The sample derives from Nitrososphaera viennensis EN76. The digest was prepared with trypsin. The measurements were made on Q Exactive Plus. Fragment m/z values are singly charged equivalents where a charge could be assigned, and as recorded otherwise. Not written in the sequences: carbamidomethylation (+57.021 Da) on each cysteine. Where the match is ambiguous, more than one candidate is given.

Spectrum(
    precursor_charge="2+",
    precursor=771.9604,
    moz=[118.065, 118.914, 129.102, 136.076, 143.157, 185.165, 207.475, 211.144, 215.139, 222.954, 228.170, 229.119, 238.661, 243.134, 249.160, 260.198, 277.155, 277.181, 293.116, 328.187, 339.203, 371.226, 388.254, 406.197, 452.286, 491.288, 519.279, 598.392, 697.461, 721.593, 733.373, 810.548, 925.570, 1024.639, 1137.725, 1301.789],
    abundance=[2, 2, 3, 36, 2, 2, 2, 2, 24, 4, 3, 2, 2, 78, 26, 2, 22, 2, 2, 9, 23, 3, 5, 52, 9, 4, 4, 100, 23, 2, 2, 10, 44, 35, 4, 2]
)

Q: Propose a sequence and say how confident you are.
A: {"LEYLVDIVPLQLK": "firm, 99%"}

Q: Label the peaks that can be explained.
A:
* 129.10 = y1-H2O
* 136.08 = Imm-Y
* 211.14 = internal-PL
* 215.14 = a2
* 229.12 = internal-DI
* 243.13 = b2
* 249.16 = internal-YL-CO
* 260.20 = y2
* 277.16 = internal-YL
* 328.19 = internal-LVD
* 339.20 = internal-PLQ
* 371.23 = y3-NH3
* 388.25 = y3
* 406.20 = b3
* 452.29 = internal-PLQL
* 491.29 = a4
* 519.28 = b4
* 598.39 = y5
* 697.46 = y6
* 733.37 = b6
* 810.55 = y7
* 925.57 = y8
* 1024.64 = y9
* 1137.73 = y10

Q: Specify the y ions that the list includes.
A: y2, y3, y5, y6, y7, y8, y9 and y10.

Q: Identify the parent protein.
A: Uncharacterized protein (NVIE_029740, A0A060HP32), residues 130 to 142.

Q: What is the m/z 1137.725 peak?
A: Identity of m/z 1137.725: y10 - the last 10 residues (LVDIVPLQLK), charge 1+.

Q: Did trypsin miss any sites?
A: Count: 0.